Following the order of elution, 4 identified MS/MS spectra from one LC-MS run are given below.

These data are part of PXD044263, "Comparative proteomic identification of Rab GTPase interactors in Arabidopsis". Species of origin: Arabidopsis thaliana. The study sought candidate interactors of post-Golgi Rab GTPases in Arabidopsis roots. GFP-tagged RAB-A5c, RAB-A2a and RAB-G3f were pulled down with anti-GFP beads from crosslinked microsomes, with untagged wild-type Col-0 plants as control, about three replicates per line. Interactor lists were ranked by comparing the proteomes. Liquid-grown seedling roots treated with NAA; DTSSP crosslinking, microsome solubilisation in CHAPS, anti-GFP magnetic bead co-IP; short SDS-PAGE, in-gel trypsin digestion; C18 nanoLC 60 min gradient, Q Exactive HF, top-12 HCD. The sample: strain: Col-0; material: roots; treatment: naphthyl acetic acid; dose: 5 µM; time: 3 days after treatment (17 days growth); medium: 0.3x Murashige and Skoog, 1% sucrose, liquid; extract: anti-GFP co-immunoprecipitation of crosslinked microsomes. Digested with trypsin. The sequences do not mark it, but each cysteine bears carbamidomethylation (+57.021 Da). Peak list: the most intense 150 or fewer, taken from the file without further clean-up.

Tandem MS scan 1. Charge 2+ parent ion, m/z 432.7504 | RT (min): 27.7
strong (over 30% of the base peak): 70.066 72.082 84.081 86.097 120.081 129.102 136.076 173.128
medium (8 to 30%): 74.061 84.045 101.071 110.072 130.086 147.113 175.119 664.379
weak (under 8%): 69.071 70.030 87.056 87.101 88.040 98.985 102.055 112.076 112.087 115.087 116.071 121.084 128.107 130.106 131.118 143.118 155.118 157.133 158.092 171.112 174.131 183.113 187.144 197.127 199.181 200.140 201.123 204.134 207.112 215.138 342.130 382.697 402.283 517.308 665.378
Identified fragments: 175.119 y1 +R, 402.283 y3 +VK, 517.308 y4 +D, 664.379 y5 +F, 201.123 b2 +TV, 158.092 y1-NH3, 183.113 b2-H2O, 74.061 a1, 173.128 a2, 72.082 immonium V, 84.081 immonium K-NH3, 88.040 immonium D, 112.087 immonium R-NH3, 120.081 immonium F, 121.084 immonium F 13C, 174.131 a2 13C, 665.378 y5 13C
Proposed sequence: TVFDVKR
Confidence in the match: 98%

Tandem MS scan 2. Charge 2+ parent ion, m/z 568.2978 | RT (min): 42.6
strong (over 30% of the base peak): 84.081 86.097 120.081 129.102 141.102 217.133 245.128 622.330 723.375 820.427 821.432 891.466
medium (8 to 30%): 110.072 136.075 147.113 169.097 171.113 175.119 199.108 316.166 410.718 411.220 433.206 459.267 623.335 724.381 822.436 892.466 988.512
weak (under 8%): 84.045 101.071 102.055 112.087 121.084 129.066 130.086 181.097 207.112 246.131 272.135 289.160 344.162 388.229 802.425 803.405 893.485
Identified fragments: 175.119 y1 +R, 289.160 y2 +N, 388.229 y3 +V, 459.267 y4 +A, 622.330 y5 +Y, 723.375 y6 +T, 820.427 y7 +P, 410.718 y7²⁺, 891.466 y8 +A, 988.512 y9 +P, 245.128 b2 +FP, 316.166 b3 +A, 272.135 y2-NH3, 802.425 y7-H2O, 803.405 y7-NH3, 217.133 a2, 141.102 internal-PA-CO, 169.097 internal-PA, 171.113 internal-AV, 181.097 internal-PT-H2O, 199.108 internal-PT, 433.206 internal-APTY, 112.087 immonium R-NH3, 120.081 immonium F, 136.075 immonium Y, 121.084 immonium F 13C, 246.131 b2 13C, 411.220 y7²⁺ 13C, 623.335 y5 13C, 724.381 y6 13C, 821.432 y7 13C, 822.436 y7 13C2, 892.466 y8 13C
Proposed sequence: FPAPTYAVNR
Confidence in the match: 99%

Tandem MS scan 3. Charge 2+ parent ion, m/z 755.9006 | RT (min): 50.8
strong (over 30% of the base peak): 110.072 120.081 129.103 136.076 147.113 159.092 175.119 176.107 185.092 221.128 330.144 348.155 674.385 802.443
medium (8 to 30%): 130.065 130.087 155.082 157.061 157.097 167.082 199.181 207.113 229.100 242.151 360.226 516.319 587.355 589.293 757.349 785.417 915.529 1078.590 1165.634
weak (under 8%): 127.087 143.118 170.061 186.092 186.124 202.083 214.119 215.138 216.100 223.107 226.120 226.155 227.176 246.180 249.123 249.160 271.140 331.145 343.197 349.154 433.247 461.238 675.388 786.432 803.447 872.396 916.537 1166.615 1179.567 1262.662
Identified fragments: 147.113 y1 +K, 246.180 y2 +V, 360.226 y3 +N, 516.319 y5 +GV, 587.355 y6 +A, 674.385 y7 +S, 802.443 y8 +Q, 915.529 y9 +I, 1078.590 y10 +Y, 1165.634 y11 +S, 1262.662 y12 +P, 249.123 b2 +FT, 129.103 y1-H2O, 130.087 y1-NH3, 343.197 y3-NH3, 785.417 y8-NH3, 221.128 a2, 157.097 internal-GV, 167.082 internal-PS-H2O, 185.092 internal-PS, 186.124 internal-VN-CO, 214.119 internal-VN, 216.100 internal-QS, 242.151 internal-IQ, 271.140 internal-GVN, 330.144 internal-PSY-H2O, 348.155 internal-PSY, 461.238 internal-PSYI, 120.081 immonium F, 136.076 immonium Y, 331.145 internal-PSY-H2O 13C, 675.388 y7 13C, 803.447 y8 13C, 916.537 y9 13C
Proposed sequence: FTPSYIQSAGVNVK
Confidence in the match: 99%
Organism: Arabidopsis thaliana

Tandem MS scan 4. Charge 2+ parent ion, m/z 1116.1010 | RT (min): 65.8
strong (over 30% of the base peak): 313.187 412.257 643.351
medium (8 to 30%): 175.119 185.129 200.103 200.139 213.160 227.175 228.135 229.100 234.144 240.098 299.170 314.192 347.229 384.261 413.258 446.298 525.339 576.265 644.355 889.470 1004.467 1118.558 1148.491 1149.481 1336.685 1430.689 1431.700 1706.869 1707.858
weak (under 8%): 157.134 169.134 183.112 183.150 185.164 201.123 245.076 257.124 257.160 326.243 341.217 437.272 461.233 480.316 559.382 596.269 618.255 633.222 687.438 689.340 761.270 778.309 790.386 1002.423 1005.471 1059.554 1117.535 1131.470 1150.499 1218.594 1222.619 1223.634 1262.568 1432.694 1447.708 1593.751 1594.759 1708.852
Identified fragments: 234.144 y2 +SK, 347.229 y3 +L, 446.298 y4 +V, 559.382 y5 +I, 687.438 y6 +Q, 1059.554 y9 +DEQ, 1222.619 y10 +Y, 1336.685 y11 +N, 1593.751 y13 +EQ, 1706.869 y14 +L, 185.129 b2 +IA, 313.187 b3 +Q, 412.257 b4 +V, 525.339 b5 +I, 1447.708 y12-NH3, 157.134 a2, 384.261 a4, 183.112 internal-LS-H2O, 185.164 internal-VI-CO, 200.103 internal-AQ, 200.139 internal-QV-CO, 201.123 internal-LS, 213.160 internal-VI, 227.175 internal-IL, 228.135 internal-QV, 245.076 internal-DE, 257.124 internal-QQ, 299.170 internal-AQV, 326.243 internal-VIL, 341.217 internal-QVI, 314.192 b3 13C, 413.258 b4 13C, 1594.759 y13 13C, 1707.858 y14 13C, 1708.852 y14 13C2
Proposed sequence: IAQVILEQNYDEQQIVLSK
Confidence in the match: 99%